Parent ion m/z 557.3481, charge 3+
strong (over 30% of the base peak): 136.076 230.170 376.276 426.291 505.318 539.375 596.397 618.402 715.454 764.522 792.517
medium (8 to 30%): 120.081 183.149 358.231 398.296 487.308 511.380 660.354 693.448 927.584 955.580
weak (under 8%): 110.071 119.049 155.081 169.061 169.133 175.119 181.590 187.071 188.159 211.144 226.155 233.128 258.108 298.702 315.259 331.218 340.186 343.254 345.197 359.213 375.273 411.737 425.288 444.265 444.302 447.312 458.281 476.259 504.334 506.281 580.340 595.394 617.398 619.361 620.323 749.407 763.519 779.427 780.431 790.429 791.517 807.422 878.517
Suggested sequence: (tmt)-PVIGPVYPLEK(tmt)
Posterior probability: 99%
PTMs: a TMT 6/10/11-plex tag on the N-terminus and a TMT 6/10/11-plex tag on K11
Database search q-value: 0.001
Protein match: Quinone oxidoreductase (CRYZ, Q0MVN8)
Taxon: Sus scrofa
Precursor neutral mass: 1669.022 Da
Peaks accounted for: [(136.076, "Y immonium"), (155.081, "int(GP)"), (183.149, "int(PL-CO)"), (211.144, "int(PL)"), (230.170, "whole tag"), (340.186, "int(PLE)"), (358.231, "y4(2+)"), (376.276, "y1"), (398.296, "a2"), (426.291, "b2"), (487.308, "y2-H2O"), (505.318, "y2"), (511.380, "a3"), (539.375, "b3"), (596.397, "b4"), (618.402, "y3"), (693.448, "b5"), (715.454, "y4"), (764.522, "a6"), (792.517, "b6"), (878.517, "y5"), (927.584, "a7"), (955.580, "b7")]

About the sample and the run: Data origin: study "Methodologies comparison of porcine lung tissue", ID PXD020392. This sample is of Sus scrofa domesticus origin. Cleaved with trypsin. Instrument = Orbitrap Fusion Lumos; fragmentation = HCD.